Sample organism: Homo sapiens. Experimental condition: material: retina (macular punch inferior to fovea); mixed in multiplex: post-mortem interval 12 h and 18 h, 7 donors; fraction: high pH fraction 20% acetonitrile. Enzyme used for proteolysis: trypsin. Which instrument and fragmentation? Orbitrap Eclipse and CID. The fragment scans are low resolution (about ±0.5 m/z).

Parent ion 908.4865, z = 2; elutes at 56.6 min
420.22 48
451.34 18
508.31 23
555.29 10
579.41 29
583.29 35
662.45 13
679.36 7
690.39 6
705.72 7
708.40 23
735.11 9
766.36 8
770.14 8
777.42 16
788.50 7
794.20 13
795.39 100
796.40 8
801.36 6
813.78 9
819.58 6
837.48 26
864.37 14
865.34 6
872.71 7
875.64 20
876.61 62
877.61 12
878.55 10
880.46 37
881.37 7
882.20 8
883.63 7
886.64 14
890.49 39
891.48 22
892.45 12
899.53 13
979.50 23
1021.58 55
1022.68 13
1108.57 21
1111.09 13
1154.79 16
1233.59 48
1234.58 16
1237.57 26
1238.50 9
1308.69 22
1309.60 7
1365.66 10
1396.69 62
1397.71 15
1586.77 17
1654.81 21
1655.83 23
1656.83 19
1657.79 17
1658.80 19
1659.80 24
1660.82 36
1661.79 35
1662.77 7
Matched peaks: {"451.34": "y1+ +K(tmtpro)", "508.31": "y2+ +G", "579.41": "y3+ +A", "708.40": "y4+ +E", "837.48": "y5+ +E", "1021.58": "y7+ +LA", "1233.59": "y9+ +PD", "1396.69": "y10+ +Y", "420.22": "b1+ +(tmtpro)-D", "583.29": "b2+ +Y", "795.39": "b4+ +PD", "979.50": "b6+ +LA", "1108.57": "b7+ +E", "1237.57": "b8+ +E", "1308.69": "b9+ +A", "1365.66": "b10+ +G", "690.39": "y4-H2O+", "819.58": "y5-H2O+", "662.45": "b3-H2O+", "777.42": "b4-H2O+", "890.49": "b5-H2O+", "555.29": "a2+", "899.53": "p-H2O++", "796.40": "b4+ M+1", "1022.68": "y7+ M+1", "1234.58": "y9+ M+1", "1238.50": "b8+ M+1", "1309.60": "b9+ M+1", "1397.71": "y10+ M+1"}
Proposed sequence: (tmtpro)-DYPDLAEEAGK(tmtpro) (almost certain, 99%)
Theoretical neutral mass: 1814.9547 Da
Explained intensity: 57%
Backbone bonds with an ion: 8 of 10
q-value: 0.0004
Protein: Sterol carrier protein 2 (SCP2, P22307)
Location: 34-44
Neutral mass: 1814.958 Da